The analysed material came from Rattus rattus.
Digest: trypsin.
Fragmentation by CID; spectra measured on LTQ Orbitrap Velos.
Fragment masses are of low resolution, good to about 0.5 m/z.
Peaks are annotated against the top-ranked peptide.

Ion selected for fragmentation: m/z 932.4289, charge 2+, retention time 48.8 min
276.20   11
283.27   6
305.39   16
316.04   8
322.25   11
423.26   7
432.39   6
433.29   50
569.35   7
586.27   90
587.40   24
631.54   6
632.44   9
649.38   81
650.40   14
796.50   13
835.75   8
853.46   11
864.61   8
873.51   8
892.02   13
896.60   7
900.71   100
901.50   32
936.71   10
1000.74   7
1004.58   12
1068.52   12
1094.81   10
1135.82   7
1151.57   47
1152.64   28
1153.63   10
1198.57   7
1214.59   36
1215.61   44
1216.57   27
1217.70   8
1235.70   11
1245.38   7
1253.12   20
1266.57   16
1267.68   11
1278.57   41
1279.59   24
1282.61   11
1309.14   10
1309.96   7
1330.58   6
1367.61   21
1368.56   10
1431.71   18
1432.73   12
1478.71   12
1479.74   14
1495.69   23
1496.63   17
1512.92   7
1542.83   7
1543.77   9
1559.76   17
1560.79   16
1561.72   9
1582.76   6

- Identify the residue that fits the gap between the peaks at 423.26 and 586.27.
  For a gap of 163.01, the match is tyrosine (Y), with residue mass 163.06.

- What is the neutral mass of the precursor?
  Neutral mass = 2 × (m/z − 1.00728) = 1862.843 Da.

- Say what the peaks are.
  y4 586.27
b3 649.38
b1 433.29
y9 1215.61
b8 1278.57
y9 isotope 1216.57
y4 isotope 587.40
b8 isotope 1279.59
y11 1431.71
b3 isotope 650.40
b4 796.50
y8 1068.52
y11 isotope 1432.73
b5 853.46
y2 276.20
b3-NH3 632.44
y6 864.61
y9-NH3 1198.57
b6 1000.74
y3 423.26
y4-NH3 569.35
y10 1330.58
b3-H2O 631.54

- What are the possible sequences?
  [iTRAQ8plex]-QTDFGM[Oxidation]YDYFTR
Confidence in the match: 99%

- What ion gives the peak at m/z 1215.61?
  It is y9 at m/z 1215.61: the last 9 residues (FGMYDYFTR), charge 1+.

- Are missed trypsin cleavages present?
  No missed sites.